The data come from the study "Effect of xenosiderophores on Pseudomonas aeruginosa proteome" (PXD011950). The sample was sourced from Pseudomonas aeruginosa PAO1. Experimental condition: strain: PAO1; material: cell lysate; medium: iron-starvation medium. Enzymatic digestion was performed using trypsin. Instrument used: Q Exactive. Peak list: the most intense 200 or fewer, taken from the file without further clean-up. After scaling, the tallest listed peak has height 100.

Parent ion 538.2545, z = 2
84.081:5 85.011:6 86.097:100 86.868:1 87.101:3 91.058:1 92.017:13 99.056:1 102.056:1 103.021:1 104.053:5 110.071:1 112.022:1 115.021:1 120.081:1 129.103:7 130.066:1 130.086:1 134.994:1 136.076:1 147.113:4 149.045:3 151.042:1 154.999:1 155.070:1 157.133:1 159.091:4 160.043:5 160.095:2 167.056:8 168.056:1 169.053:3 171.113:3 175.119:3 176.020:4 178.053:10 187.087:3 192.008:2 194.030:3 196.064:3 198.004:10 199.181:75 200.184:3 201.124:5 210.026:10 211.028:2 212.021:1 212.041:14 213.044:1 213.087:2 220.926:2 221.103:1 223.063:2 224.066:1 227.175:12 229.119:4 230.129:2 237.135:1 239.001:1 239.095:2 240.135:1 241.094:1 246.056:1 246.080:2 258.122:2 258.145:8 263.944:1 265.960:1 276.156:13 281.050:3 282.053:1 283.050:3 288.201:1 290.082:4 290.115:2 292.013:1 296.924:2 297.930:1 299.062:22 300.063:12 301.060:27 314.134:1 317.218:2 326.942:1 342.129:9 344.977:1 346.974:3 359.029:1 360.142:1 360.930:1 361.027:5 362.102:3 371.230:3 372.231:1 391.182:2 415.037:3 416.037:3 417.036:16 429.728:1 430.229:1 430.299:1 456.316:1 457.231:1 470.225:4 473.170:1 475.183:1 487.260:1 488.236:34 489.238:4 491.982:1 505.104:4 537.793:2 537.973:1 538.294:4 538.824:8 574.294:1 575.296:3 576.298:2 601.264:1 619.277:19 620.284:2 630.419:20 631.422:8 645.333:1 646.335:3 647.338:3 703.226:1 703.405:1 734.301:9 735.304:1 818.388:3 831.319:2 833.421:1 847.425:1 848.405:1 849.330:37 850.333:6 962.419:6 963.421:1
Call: LIDDMPDEK
Chance of being right: 0.99
Not ruled out: none in contention
PTMs: none
Chemical formula: C45H74N10O18S
Calculated mass: 1074.4903 Da
Mass error: +3.8 ppm
Matched intensity: 53%
Protein: Threonine--tRNA ligase (thrS, Q9I099)
Position in protein: 159-167
Species: Pseudomonas aeruginosa
Precursor neutral mass: 1074.494 Da
Fragment matches:
84.081	immonium K-NH3
86.097	immonium L/I
87.101	immonium L/I iso1
102.056	immonium E
104.053	immonium M
129.103	y1-H2O
130.086	y1-NH3
147.113	y1
199.181	a2
200.184	a2 iso1
201.124	internal ID-CO
213.087	internal PD
227.175	b2
229.119	internal ID
258.145	y2-H2O
276.156	y2
342.129	internal PDE
362.102	internal DDM
391.182	y3
457.231	b4
470.225	y4-H2O
473.170	internal MPDE
475.183	internal IDDM
488.236	y4
489.238	y4 iso1
601.264	y5-H2O
619.277	y5
620.284	y5 iso1
734.301	y6
735.304	y6 iso1
831.319	y7-H2O
849.330	y7
850.333	y7 iso1
962.419	y8
963.421	y8 iso1